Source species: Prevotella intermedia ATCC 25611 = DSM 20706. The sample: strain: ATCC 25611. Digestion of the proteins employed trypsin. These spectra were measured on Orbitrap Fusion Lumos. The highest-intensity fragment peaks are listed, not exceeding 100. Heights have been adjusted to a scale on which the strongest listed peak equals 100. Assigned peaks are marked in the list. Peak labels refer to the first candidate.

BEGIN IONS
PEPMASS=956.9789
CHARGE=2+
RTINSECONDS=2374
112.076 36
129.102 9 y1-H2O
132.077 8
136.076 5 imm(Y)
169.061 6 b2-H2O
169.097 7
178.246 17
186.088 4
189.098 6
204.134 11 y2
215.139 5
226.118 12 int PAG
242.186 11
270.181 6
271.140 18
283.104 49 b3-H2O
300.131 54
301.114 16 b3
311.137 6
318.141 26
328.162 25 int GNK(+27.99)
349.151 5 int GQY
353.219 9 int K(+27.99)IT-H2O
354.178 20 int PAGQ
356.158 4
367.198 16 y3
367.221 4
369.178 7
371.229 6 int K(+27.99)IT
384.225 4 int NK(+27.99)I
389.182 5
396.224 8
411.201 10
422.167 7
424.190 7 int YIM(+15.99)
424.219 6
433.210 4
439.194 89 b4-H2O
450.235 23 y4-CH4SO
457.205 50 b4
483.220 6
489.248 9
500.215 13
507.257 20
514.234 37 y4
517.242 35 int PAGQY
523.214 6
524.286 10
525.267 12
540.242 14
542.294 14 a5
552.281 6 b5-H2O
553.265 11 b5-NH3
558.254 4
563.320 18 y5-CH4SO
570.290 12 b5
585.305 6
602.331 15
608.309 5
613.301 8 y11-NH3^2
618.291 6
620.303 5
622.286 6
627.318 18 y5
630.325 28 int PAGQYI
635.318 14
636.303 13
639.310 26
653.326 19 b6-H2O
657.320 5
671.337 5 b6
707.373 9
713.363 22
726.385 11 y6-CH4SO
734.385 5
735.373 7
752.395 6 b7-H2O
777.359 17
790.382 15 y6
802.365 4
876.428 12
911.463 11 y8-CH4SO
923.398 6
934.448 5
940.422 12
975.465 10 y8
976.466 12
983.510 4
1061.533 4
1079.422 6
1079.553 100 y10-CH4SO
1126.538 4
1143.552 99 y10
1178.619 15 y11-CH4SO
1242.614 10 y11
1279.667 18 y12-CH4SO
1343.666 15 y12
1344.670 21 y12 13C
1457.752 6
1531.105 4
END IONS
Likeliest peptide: EGNK(+27.99)ITVPAGQYIM(+15.99)YGK - 90%
Modified residues: formylation on K4 and oxidation on M14
Elemental formula: C85H133N21O27S
Precursor error: +1.7 ppm
Backbone bonds with an ion: 11 of 16
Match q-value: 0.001
Residues the ladder does not order: E1-N3, P8-A9, G10-Q11, G16-K17